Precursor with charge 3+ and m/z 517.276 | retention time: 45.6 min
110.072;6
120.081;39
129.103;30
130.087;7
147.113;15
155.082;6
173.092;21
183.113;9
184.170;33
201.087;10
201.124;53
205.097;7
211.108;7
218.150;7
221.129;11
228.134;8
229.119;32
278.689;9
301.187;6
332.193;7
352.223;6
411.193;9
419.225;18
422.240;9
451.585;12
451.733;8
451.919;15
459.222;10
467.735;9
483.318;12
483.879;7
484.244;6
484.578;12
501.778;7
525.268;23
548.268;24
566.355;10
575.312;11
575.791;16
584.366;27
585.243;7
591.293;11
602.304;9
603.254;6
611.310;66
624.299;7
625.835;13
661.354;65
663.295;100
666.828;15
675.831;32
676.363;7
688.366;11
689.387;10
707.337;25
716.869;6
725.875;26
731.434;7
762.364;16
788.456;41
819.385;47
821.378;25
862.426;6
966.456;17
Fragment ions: 120.081: imm. F, 129.103: y1-H2O, 130.087: y1-NH3, 147.113: y1, 201.124: a2, 211.108: b2-H2O, 218.150: y2, 229.119: b2, 661.354: y12++, 663.295: b6
Interpretation: DLTDAFLAEVEKAK [0.40]

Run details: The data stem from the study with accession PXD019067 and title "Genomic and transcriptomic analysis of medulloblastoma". The biological source of the sample is Mus musculus. Sample conditions: material: cerebellar neural progenitor cells (primary culture); extract: phosphopeptides. Cleavage enzyme: trypsin. Data acquired on LTQ Orbitrap Elite.